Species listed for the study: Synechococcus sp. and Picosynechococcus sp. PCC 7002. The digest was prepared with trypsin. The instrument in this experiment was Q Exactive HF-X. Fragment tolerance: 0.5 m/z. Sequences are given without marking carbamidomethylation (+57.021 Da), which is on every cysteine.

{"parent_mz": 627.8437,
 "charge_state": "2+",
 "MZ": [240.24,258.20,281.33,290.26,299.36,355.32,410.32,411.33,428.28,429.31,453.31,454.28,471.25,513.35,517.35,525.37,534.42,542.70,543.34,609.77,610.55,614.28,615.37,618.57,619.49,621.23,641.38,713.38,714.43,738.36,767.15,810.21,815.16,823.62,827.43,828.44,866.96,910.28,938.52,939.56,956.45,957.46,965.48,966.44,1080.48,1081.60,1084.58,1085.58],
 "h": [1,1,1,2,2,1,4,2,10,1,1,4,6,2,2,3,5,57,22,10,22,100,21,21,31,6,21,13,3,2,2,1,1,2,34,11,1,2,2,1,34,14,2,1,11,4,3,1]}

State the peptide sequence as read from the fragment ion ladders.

The precursor appears at m/z 627.8437 with charge 2+; its neutral mass is 1253.673 Da.

The y-ion series, read from the C-terminus, with a start of 19.018 (water plus a proton):
y2 290.26: +271.24 = a gap that may be D + R (this step gives no order)
y4 517.35: +227.09 = a gap that may be A + R, or K/Q + V, or L/I + N (this step gives no order)
y5 614.28: +96.93 = P
y6 713.38: +99.10 = V
y7 827.43: +114.05 = N
y8 956.45: +129.02 = E
y9 1084.58: +128.13 = K/Q
Going from the last y ion to the whole peptide (MH+): 170.10 = a gap that may be A + V, or G + L/I (this step gives no order)

The b series goes from the N-terminus, and its starting value is a proton (1.007):
b ion 428.28: +427.27 = residues left unassigned
b ion 641.38: +213.10 = a gap that may be G + R, or N + V (this step gives no order)
b ion 965.48: +324.10 = residues left unassigned
b ion 1080.48: +115.00 = D
Spacing between the final b ion and MH+ minus water: 156.19 = R

Partial sequence: [170.10 Da](K/Q)ENVP[227.09 Da]DR.

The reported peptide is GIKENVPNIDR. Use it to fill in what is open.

170.10: GI, 170.106 by calculation
227.09: NI, 227.127 by calculation
Peptide mass: 1253.673 Da (calculated).

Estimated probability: 99%
Fragment assignments: {"y2": 290.26, "y4": 517.35, "y5": 614.28, "y6": 713.38, "y7": 827.43, "y8": 956.45, "y9": 1084.58, "y9^2": 542.70, "b4": 428.28, "b6": 641.38, "b9": 965.48, "b10": 1080.48, "y8-18": 938.52, "b4-18": 410.32, "b5-17": 525.37, "precursor-18^2": 618.57, "b4+i": 429.31, "y5+i": 615.37, "y6+i": 714.43, "y7+i": 828.44, "y8-18+i": 939.56, "y8+i": 957.46, "b9+i": 966.44, "b10+i": 1081.60, "y9+i": 1085.58}